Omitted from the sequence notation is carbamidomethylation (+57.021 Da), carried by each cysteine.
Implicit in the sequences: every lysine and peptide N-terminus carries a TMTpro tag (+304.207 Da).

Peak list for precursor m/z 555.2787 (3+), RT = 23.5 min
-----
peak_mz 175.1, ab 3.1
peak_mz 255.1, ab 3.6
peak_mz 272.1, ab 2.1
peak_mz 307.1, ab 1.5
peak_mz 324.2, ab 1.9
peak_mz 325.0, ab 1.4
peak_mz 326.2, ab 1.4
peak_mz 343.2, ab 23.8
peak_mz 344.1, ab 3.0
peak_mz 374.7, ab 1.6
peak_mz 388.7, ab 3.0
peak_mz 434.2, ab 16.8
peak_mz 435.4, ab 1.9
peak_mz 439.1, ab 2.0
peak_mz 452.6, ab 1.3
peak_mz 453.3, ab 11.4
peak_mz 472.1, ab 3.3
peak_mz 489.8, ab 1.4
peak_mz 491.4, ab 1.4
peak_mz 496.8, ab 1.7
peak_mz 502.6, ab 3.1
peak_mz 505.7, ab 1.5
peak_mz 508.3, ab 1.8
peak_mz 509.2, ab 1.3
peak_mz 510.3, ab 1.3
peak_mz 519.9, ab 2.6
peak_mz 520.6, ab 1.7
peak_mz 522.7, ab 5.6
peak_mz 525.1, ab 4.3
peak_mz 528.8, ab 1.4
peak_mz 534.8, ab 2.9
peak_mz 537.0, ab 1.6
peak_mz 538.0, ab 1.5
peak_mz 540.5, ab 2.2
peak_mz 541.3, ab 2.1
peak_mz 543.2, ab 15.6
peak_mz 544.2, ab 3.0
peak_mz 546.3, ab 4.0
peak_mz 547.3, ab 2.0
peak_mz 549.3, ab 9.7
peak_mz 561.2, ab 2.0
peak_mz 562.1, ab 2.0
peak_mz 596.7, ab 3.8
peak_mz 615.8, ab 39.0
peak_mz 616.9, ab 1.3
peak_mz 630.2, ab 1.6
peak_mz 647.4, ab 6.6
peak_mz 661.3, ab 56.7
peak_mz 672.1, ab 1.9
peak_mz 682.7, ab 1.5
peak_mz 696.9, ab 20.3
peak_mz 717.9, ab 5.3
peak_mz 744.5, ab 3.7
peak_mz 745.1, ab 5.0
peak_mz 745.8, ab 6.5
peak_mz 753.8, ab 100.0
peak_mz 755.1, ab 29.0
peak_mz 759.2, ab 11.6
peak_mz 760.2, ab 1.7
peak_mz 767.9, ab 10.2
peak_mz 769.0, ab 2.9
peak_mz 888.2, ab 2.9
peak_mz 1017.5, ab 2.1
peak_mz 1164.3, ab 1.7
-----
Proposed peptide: EGREESEAEAPR (prob. 99%)
Mods: only the fixed ones
Calculated monoisotopic mass: 1662.8134 Da
Explained intensity: 52%
Bond coverage: 9 of 11
Organism: Homo sapiens
Neutral mass: 1662.814 Da
Peak assignments:
y1: 175.1
y2-NH3: 255.1
y2: 272.1
y3: 343.2
b4++: 388.7
b1: 434.2
b5++: 453.3
y4: 472.1
y5-H2O: 525.1
y5: 543.2
y5 M+1: 544.2
precursor-H2O+++: 549.3
b8++: 596.7
y11++: 615.8
b3: 647.4
b9++: 661.3
b10++: 696.9
b11++: 745.8
y7: 759.2
y7 M+1: 760.2
y9: 1017.5

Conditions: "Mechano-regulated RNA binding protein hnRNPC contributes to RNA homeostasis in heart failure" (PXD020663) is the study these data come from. Species of origin: Homo sapiens. Proteins were proteolysed with trypsin. Instrument used: Orbitrap Fusion Lumos. Fragmentation used: CID. The fragment scans are low resolution (about ±0.5 m/z).